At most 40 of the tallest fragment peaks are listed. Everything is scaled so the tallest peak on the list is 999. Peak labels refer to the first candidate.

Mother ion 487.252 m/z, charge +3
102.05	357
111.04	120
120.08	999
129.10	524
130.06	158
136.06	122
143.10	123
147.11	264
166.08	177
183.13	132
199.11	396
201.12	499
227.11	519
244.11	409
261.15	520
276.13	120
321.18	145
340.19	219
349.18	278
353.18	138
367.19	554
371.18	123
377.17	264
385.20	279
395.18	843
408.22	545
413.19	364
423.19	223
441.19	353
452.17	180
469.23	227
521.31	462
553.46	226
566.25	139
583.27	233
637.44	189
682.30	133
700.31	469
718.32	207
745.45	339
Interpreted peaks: 147.11 -> y1, 261.15 -> y2, 408.22 -> y3, 521.31 -> y4, 583.27 -> b5, 129.10 -> y1-H2O, 452.17 -> b4-H2O, 566.25 -> b5-NH3, 102.05 -> a1, 340.19 -> internal-PEL, 469.23 -> internal-PELE, 120.08 -> immonium F
Candidate: ENPELENLLFNK
Confidence: probable
Modified residues: none | Elemental formula: C65H102N16O22 | Intensity explained: 37% | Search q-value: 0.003

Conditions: The proteins were cleaved with trypsin.